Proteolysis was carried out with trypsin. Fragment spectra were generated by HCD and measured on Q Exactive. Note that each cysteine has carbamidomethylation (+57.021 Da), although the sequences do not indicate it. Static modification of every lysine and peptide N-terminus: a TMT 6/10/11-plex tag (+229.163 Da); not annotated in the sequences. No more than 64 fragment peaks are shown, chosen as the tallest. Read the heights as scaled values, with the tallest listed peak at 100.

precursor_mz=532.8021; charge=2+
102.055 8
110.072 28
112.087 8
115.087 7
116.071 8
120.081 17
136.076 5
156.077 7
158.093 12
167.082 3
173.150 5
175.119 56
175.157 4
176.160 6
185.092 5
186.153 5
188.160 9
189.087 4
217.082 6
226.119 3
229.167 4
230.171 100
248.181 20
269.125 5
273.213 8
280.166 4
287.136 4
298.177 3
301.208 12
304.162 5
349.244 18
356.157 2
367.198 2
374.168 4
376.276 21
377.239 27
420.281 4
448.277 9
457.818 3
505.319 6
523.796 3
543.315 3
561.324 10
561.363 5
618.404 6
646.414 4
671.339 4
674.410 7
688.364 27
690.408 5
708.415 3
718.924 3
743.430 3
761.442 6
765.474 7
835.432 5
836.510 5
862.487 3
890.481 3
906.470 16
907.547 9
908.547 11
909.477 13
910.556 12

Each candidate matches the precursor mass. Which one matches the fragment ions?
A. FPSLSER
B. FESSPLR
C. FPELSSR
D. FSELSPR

The answer is A.

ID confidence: 95%
Fragment matches: 230.17 -> intact tag, 175.12 -> y1, 688.36 -> y6, 377.24 -> b1, 349.24 -> a1, 120.08 -> Imm-F, 158.09 -> y1-17, 561.32 -> b3, 102.06 -> Imm-E, 112.09 -> Imm-R-17, 674.41 -> b4, 761.44 -> b5, 304.16 -> y2, 671.34 -> y6-17, 374.17 -> y3-17, 646.41 -> a4, 287.14 -> y2-17, 280.17 -> int(PSL-18), 890.48 -> b6, 523.80 -> p-18^2, 743.43 -> b5-18, 543.32 -> b3-18, 298.18 -> int(PSL), 862.49 -> a6